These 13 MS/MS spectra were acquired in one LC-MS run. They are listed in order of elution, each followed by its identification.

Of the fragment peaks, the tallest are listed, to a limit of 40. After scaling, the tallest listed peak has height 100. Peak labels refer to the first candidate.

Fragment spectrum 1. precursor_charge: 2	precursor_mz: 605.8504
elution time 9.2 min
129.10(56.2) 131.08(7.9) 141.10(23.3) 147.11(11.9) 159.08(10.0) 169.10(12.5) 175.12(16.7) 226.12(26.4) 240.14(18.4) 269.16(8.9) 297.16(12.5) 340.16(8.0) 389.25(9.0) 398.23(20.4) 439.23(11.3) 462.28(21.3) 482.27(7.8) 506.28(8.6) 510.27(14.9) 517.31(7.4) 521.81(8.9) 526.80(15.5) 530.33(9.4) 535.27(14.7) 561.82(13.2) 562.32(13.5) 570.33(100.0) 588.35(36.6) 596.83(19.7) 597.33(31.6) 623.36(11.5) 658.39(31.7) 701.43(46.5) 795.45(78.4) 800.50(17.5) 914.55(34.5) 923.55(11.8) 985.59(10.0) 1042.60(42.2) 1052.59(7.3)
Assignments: y1-18 (129.10); a2 (141.10); y1 (147.11); b2 (169.10); b3 (226.12); a4 (269.16); b4 (297.16); int(PGAN) (340.16); y3 (389.25); int(PGANV) (439.23); a6 (482.27); b6 (510.27); y4 (517.31); y10^2 (521.81); y11-17^2 (561.82); y11-17^2 iso1 (562.32); y11^2 (570.33); y5 (588.35); precursor-17^2 (597.33); b7 (623.36); y6 (701.43); y7 (800.50); y8 (914.55); y9 (985.59); y10 (1042.60)
Possible peptides:
* APGANVIAQNKK: 99%

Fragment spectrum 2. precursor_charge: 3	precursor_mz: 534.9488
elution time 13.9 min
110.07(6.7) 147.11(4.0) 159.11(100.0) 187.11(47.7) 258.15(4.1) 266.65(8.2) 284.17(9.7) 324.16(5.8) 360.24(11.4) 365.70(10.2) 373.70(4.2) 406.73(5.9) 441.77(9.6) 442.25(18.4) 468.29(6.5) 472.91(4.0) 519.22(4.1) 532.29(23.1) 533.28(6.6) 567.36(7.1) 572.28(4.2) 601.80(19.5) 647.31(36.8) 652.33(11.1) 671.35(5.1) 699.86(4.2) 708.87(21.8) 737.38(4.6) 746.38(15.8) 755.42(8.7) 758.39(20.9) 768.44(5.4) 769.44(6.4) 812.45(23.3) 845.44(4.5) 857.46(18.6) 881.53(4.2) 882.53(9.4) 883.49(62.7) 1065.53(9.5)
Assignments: H immonium (110.07); y1 (147.11); a2 (159.11); b2 (187.11); y5^2 (266.65); y6^2 (324.16); y3 (360.24); y7^2 (373.70); y13^3 (472.91); y5 (532.29); y11^2 (601.80); y6 (647.31); y12^2 (652.33); y13-18^2 (699.86); y13^2 (708.87); y7 (746.38); b7 (758.39); y8 (845.44); b8 (857.46); y10 (1065.53)
Possible peptides:
* SVLTHGYVVDGDGRK: 99%
Further peaks fit a co-eluting peptide: SVAGGMVAIHK [z=2] - b3 (258.15); y2 (284.17); y4 (468.29); y5 (567.36); y7 (755.42); y8 (812.45); y9 (883.49)

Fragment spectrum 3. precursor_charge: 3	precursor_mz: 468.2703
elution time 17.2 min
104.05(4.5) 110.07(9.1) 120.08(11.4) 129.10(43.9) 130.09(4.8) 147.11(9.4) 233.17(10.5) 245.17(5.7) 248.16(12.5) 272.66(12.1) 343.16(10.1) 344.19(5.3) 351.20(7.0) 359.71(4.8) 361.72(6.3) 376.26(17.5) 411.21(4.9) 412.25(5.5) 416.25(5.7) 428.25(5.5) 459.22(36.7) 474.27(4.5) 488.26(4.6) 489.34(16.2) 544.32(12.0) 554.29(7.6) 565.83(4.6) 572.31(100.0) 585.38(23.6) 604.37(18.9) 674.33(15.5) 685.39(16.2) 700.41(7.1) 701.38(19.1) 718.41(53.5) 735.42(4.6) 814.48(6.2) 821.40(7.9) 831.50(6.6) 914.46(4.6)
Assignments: y1-18 (129.10); y1-17 (130.09); y1 (147.11); y4^2 (245.17); y2 (248.16); int(LND) (343.16); b4 (344.19); y6-17^2 (351.20); y6^2 (359.71); y3 (376.26); y7^2 (416.25); int(KADI) (428.25); b5 (459.22); y4 (489.34); b6-18 (554.29); y10^2 (565.83); b6 (572.31); y5 (604.37); b7 (685.39); y6-18 (700.41); y6-17 (701.38); y6 (718.41); y7-17 (814.48); y7 (831.50); b9 (914.46)
Possible peptides:
* SGKADILNDIKTK: 99%

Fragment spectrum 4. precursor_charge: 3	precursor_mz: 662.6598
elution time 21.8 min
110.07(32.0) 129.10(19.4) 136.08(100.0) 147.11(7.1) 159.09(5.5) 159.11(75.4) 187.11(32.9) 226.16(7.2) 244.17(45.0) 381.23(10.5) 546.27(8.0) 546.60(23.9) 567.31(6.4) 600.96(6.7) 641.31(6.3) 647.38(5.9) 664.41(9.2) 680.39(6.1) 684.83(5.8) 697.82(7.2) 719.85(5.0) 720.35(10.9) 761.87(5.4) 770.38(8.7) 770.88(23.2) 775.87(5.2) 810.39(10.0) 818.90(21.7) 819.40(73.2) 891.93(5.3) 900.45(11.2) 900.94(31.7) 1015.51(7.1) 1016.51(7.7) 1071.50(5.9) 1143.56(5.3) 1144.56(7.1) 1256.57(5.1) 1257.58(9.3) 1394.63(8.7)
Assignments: H immonium (110.07); y1-18 (129.10); Y immonium (136.08); y1 (147.11); W immonium (159.09); a2 (159.11); b2 (187.11); y2-18 (226.16); y2 (244.17); y3 (381.23); y14^3 (546.27); y4 (567.31); y5 (680.39); y12^2 (719.85); y13^2 (770.38); y14-17^2 (810.39); y14^2 (818.90); y15-17^2 (891.93); y8 (1015.51); y8 iso1 (1016.51); y9 (1143.56); y9 iso1 (1144.56)
Possible peptides:
* SVYPTASHQDGYLWHPK: 99%

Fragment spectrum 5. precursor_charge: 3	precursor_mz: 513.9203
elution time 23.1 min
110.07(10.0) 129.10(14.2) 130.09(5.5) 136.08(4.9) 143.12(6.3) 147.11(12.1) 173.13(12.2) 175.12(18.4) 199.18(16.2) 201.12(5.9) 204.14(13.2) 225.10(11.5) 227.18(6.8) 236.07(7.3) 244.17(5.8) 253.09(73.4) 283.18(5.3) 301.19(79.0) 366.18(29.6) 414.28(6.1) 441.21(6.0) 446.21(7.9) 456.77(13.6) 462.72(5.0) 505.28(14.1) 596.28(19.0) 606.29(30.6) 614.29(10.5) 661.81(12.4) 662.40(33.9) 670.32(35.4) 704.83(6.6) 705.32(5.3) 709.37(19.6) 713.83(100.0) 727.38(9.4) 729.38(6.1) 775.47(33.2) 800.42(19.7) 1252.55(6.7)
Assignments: Y immonium (136.08); a2 (173.13); y1 (175.12); b2 (201.12); a3 (301.19); y6^2 (462.72); y9^2 (606.29); y10-17^2 (661.81); y10^2 (670.32); y11-18^2 (704.83); y11-17^2 (705.32); y11^2 (713.83)
Possible peptides:
* ISQGMVYREWDR: 90%
Further peaks fit a co-eluting peptide: DHIFTLPGK [z=2] - y1 (147.11); y2 (204.14); b2 (253.09); b3 (366.18); y4 (414.28); b6 (727.38); y7 (775.47)

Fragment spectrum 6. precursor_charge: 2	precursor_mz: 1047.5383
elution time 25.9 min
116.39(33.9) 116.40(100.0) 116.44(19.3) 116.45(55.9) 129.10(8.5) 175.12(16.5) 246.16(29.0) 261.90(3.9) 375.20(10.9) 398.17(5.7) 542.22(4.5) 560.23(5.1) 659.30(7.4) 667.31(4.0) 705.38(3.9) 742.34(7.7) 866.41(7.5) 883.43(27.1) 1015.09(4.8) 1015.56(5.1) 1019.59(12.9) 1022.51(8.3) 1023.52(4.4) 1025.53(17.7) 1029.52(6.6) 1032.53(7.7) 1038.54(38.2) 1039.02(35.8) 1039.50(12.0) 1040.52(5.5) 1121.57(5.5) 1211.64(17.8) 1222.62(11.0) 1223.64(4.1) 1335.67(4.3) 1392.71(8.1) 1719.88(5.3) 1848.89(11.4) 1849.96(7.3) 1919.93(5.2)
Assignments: y1 (175.12); y2 (246.16); y3 (375.20); b4 (398.17); y13^2 (705.38); b8 (742.34); y8 (883.43); y9-17 (1022.51); precursor-18^2 (1038.54); precursor-17^2 (1039.02); y10-17 (1121.57); b12 (1211.64); y11-17 (1222.62); b17 (1719.88)
Possible peptides:
* [Gln->pyro-Glu]-QQASSSLGLTVRPPNAEEAR: 90%

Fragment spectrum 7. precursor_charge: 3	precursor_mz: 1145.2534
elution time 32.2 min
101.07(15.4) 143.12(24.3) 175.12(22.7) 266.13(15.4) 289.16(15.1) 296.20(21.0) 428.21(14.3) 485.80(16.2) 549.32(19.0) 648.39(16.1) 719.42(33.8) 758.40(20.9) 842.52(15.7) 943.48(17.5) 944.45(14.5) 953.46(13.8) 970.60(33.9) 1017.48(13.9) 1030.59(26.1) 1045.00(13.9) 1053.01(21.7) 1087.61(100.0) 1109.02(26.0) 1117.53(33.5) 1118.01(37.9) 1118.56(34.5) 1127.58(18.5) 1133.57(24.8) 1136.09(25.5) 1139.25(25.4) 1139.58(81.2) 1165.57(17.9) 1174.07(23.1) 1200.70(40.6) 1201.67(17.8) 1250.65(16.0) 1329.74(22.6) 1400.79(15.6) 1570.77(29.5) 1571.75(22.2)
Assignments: a1 (101.07); y1 (175.12); b4 (428.21); y7 (842.52); b17-17^2 (944.45); b18^2 (1017.48); y9 (1030.59); b19^2 (1053.01); y10 (1087.61); b20-17^2 (1109.02); b20^2 (1117.53); precursor-18^3 (1139.25); precursor-17^3 (1139.58); b21-17^2 (1165.57); b21^2 (1174.07); y11 (1200.70); y12 (1329.74); y13 (1400.79)
Possible peptides:
* QADLIVM[Oxidation]AHHTKEGEVEEAEIGSTVEQVVLR: 90%

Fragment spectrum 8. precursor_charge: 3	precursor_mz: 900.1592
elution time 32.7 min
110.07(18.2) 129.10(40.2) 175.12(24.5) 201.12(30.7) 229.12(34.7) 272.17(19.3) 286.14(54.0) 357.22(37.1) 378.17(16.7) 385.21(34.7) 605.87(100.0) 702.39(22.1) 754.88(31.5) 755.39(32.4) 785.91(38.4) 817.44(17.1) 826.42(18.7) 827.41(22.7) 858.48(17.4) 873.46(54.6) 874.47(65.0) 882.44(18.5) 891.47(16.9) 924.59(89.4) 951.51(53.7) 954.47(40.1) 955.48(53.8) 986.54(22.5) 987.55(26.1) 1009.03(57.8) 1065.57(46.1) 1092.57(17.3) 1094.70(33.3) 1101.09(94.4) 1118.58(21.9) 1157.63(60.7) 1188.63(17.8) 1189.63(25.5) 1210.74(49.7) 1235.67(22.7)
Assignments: y1 (175.12); a2 (201.12); b2 (229.12); b3 (286.14); a4 (357.22); b4 (385.21); y10^2 (605.87); y14^2 (858.48); y16^2 (951.51); y17^2 (1009.03); y18^2 (1065.57); y19-17^2 (1092.57); y19^2 (1101.09); y20^2 (1157.63); y10 (1210.74); y22^2 (1235.67)
Possible peptides:
* VEGVIALDGENIYDPKVDVVELRR: 90%
Further peaks fit a co-eluting peptide: HYEPVTVQPSVAQAAMIGNPVSFPR [z=3] - y2 (272.17); y6 (702.39); b7 (826.42); y8 (873.46); b8 (954.47); y11 (1188.63)

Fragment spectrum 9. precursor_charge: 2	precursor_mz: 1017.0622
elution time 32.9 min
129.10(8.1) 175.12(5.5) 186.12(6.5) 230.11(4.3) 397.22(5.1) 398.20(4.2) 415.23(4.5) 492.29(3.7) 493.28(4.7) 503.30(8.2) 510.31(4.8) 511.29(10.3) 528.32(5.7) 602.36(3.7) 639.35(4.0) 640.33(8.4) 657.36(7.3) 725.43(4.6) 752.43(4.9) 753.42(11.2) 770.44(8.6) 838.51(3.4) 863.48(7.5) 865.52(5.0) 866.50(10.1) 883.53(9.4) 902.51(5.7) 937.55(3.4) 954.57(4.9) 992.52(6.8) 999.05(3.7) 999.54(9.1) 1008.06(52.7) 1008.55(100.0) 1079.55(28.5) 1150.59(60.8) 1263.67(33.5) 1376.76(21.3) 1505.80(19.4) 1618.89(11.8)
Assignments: y1 (175.12); int(GK) (186.12); b2 (230.11); b4-18 (397.22); b4-17 (398.20); b4 (415.23); y5 (503.30); b5-18 (510.31); b5-17 (511.29); b5 (528.32); y6 (602.36); b6-18 (639.35); b6-17 (640.33); b6 (657.36); b7-18 (752.43); b7-17 (753.42); b7 (770.44); y8 (863.48); b8-18 (865.52); b8-17 (866.50); b8 (883.53); y17^2 (902.51); b9-17 (937.55); b9 (954.57); y9 (992.52); precursor-18^2 (1008.06); precursor-17^2 (1008.55); y10 (1079.55); y11 (1150.59); y12 (1263.67); y13 (1376.76); y14 (1505.80); y15 (1618.89)
Possible peptides:
* QTGKLELIASENFVSAAVR: 99%

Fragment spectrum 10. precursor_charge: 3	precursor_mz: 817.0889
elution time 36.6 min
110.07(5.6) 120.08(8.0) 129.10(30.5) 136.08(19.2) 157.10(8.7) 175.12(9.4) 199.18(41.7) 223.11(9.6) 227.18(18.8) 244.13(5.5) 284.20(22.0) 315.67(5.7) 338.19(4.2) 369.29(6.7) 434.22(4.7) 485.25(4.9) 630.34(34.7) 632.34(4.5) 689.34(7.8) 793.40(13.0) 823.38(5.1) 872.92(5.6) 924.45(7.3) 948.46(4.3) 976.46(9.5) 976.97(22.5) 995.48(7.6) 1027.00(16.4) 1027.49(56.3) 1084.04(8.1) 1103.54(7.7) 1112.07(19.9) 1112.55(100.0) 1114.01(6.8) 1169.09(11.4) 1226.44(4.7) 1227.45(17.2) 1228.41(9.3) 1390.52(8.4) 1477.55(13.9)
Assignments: Y immonium (136.08); y1 (175.12); a2 (199.18); b2 (227.18); b3 (284.20); y5^2 (315.67); y3 (434.22); y5 (630.34); y6 (793.40); y7 (924.45); y17^2 (976.46); y8 (995.48); y18^2 (1027.00); y20-17^2 (1103.54)
Possible peptides:
* LLGLTGTRPMIGEDAMYPVGW[Oxidation]R: 90%

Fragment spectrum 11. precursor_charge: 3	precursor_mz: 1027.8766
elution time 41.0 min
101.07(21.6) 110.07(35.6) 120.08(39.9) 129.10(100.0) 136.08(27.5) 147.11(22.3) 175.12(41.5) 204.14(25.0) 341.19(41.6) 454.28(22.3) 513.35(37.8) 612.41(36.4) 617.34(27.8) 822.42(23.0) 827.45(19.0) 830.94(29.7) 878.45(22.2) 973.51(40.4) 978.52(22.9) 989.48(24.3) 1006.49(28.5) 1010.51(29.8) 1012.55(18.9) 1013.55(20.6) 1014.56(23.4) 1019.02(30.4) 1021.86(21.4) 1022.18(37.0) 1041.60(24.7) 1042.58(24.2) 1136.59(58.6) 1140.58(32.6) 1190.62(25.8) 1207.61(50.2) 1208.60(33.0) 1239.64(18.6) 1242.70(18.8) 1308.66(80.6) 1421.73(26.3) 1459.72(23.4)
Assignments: Q immonium (101.07); H immonium (110.07); F immonium (120.08); y1-18 (129.10); Y immonium (136.08); y1 (147.11); y2 (204.14); y3 (341.19); y4 (454.28); b5 (513.35); b6 (612.41); y5 (617.34); b15-17^2 (822.42); y7-17 (827.45); b15^2 (830.94); b16-18^2 (878.45); y8 (973.51); precursor-18^3 (1021.86); precursor-17^3 (1022.18); y9 (1136.59); b11 (1190.62); y10 (1207.61); y11 (1308.66); y12 (1421.73); b26-17^2 (1459.72)
Possible peptides:
* KTIGIVFQDSTLDNQLTAYENLYIHGK: 99%

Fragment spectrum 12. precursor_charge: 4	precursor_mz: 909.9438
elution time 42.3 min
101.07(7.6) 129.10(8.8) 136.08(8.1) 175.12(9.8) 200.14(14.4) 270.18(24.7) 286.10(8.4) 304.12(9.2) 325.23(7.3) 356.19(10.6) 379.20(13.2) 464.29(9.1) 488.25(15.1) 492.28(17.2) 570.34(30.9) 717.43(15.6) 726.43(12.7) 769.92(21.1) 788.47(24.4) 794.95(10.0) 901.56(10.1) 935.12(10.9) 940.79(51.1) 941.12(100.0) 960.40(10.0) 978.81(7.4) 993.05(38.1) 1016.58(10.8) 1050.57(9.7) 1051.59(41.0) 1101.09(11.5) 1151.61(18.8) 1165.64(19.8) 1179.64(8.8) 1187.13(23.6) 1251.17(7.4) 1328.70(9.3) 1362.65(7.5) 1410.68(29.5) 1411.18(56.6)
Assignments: a2 (129.10); Y immonium (136.08); y1 (175.12); b3 (270.18); int(TDS-18) (286.10); int(TDS) (304.12); y6 (717.43); y7 (788.47); y8 (901.56); y25^3 (940.79); y25^3 iso1 (941.12); y9 (1016.58); y10 (1179.64); y25^2 (1410.68); y25^2 iso1 (1411.18)
Possible peptides:
* VGLMTDSIPGGFYNEKGEWGGFDYDIATEIAKR: 90%

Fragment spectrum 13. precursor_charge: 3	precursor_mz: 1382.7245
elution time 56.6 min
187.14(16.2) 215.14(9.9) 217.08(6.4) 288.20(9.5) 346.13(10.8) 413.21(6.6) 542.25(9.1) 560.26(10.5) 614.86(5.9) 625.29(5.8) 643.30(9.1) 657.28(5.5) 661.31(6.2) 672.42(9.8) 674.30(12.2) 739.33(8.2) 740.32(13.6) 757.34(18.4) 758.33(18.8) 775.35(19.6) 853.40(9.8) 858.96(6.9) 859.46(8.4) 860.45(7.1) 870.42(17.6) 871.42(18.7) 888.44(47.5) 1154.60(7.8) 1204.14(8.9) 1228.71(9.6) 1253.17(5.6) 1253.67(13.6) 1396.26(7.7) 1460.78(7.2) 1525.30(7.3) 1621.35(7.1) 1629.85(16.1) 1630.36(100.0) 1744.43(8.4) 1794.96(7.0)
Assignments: a2 (187.14); b2 (215.14); int(SE) (217.08); y2 (288.20); int(SEE) (346.13); b4-18 (413.21); b5-18 (542.25); b5 (560.26); y11^2 (614.86); b6-18 (643.30); b6 (661.31); y5 (672.42); b7-18 (757.34); b7 (775.35); y15^2 (858.96); y15^2 iso1 (859.46); a8 (860.45); b8-18 (870.42); b8 (888.44); y11 (1228.71); y22^2 (1253.17); y22^2 iso1 (1253.67); y29-17^2 (1621.35); y29^2 (1629.85)
Possible peptides:
* TLSEETNIPIEEATIVVNTFIDNMKDSLLAGDRVEIR: 90%

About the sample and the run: Organisms in this study: Nitratidesulfovibrio vulgaris str. Hildenborough and Methanococcus maripaludis S2. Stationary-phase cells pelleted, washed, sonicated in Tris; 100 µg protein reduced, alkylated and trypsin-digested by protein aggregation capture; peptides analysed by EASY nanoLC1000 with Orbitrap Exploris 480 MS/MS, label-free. Sample details: material: whole cells; medium: CCMA medium, anaerobic, 37 °C; time: stationary phase. Enzyme: trypsin. Spectra were acquired by HCD fragmentation; the instrument was Orbitrap Exploris 480.